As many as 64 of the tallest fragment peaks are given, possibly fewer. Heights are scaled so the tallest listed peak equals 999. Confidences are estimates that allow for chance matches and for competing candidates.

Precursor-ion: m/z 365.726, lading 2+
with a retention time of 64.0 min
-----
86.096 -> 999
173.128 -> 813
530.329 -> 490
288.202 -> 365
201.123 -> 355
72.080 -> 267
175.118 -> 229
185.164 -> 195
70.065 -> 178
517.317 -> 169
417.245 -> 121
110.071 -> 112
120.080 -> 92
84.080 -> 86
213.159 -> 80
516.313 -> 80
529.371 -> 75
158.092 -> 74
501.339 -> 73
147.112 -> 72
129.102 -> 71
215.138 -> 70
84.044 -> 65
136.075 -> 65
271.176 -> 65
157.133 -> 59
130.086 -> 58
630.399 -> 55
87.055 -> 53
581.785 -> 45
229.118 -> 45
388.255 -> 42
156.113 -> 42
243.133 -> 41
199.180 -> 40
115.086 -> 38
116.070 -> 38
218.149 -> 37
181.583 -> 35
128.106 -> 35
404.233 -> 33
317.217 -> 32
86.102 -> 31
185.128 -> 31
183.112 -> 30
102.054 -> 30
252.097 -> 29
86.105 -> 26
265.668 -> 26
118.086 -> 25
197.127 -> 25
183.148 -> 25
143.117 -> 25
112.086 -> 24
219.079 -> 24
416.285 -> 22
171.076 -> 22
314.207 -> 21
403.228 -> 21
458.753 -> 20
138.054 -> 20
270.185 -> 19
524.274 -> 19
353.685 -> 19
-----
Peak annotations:
* 84.044 = Q-NH3 immonium
* 84.080 = K-NH3 immonium
* 86.096 = L/I immonium
* 129.102 = y1-H2O
* 130.086 = y1-NH3
* 147.112 = y1
* 173.128 = a2
* 183.112 = b2-H2O
* 201.123 = b2
* 218.149 = y2
* 265.668 = y5++
* 271.176 = y3-H2O
* 314.207 = b3
* 417.245 = y4
* 530.329 = y5
Candidate: SLIQAAK
Estimated confidence: leaning, 70%

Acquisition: Sample source (organism): Homo sapiens. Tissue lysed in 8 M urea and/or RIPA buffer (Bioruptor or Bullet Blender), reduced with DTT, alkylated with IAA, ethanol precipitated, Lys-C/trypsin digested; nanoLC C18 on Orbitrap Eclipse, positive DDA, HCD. Recorded for this sample: material: sural nerve tissue, fresh frozen; extract: RIPA buffer then 8 M urea, Bullet Blender; dose: 10000 µg tissue. The sample was digested using trypsin. Spectra were recorded on Orbitrap Eclipse using HCD fragmentation.